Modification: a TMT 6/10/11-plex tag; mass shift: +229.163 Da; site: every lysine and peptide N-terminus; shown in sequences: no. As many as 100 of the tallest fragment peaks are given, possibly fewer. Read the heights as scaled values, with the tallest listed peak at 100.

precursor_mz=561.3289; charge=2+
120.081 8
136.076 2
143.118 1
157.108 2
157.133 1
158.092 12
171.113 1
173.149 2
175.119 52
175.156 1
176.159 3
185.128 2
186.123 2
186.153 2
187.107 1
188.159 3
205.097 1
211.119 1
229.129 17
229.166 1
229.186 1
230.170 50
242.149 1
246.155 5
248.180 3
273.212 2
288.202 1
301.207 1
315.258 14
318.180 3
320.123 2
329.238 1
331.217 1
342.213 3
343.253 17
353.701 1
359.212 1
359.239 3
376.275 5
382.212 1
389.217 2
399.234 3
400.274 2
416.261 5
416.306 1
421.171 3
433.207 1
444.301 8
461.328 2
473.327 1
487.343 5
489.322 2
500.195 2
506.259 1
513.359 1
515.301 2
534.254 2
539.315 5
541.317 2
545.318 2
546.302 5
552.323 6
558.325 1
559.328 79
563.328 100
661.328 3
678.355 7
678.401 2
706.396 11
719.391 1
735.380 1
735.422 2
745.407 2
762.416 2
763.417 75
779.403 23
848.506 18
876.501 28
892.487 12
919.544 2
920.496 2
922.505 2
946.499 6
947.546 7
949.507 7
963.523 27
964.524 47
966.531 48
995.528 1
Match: LTDFGLAR
Probability: 80%
Alternative assignments: ITDFGLAR (confidence 20%)
I/L variants: identical fragment masses.
Observed mass: 1120.643 Da
Explained peaks for the first candidate:
ion	m/z
Imm-F	120.08
internal GL-CO	143.12
y_1-H2O	157.11
internal LA-CO	157.13
y_1-NH3	158.09
internal GL	171.11
y_1	175.12
internal LA	185.13
internal FG	205.10
y_2-NH3	229.13
tag ion	230.17
internal GLA	242.15
y_2	246.16
a_1	315.26
internal FGL	318.18
internal DFG	320.12
y_3-NH3	342.21
b_1	343.25
y_3	359.24
internal FGLA	389.22
y_4-NH3	399.23
y_4	416.26
a_2	416.31
internal TDFG	421.17
internal DFGL	433.21
b_2	444.30
b_3-H2O	541.32
y_5-NH3	546.30
parent-H2O++	552.32
b_3	559.33
y_5	563.33
y_6-NH3	661.33
y_6	678.36
a_4	678.40
b_4	706.40
a_5	735.42
b_5-H2O	745.41
b_5	763.42
y_7	779.40
a_6	848.51
b_6	876.50
a_7	919.54
b_7	947.55

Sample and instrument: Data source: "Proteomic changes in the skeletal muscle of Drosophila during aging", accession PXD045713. Origin (species): Drosophila melanogaster. Digestion was done with trypsin. Fragmentation by HCD; spectra measured on Orbitrap Fusion.